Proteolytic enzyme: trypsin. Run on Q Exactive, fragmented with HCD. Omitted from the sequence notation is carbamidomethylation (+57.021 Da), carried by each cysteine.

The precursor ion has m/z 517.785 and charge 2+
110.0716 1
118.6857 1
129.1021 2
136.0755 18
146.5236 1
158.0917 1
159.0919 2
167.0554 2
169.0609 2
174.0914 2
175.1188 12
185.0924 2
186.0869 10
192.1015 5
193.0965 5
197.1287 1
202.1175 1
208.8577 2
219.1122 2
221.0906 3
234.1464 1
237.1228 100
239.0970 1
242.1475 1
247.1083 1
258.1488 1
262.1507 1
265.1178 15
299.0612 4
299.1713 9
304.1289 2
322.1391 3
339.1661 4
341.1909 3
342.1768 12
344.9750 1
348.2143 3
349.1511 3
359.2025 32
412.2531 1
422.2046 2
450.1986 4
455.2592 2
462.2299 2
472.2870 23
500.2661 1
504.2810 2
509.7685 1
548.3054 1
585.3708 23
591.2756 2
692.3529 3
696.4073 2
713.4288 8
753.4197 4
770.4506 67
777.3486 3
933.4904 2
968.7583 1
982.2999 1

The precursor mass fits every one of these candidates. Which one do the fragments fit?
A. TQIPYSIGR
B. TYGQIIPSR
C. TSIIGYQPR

TYGQIIPSR, listed as B.

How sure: very high, 99%
Marked peaks:
- 136.0755: immonium Y
- 158.0917: y1-NH3
- 175.1188: y1
- 185.0924: PS internal
- 186.0869: GQ internal
- 193.0965: YG-CO internal
- 221.0906: YG internal
- 237.1228: a2
- 242.1475: QI internal
- 247.1083: b2-H2O
- 262.1507: y2
- 265.1178: b2
- 299.1713: GQI internal
- 304.1289: b3-H2O
- 322.1391: b3
- 341.1909: y3-H2O
- 342.1768: y3-NH3
- 348.2143: y6-H2O++
- 349.1511: YGQ internal
- 359.2025: y3
- 412.2531: GQII internal
- 422.2046: a4
- 450.1986: b4
- 455.2592: y4-NH3
- 472.2870: y4
- 585.3708: y5
- 696.4073: y6-NH3
- 713.4288: y6
- 753.4197: y7-NH3
- 770.4506: y7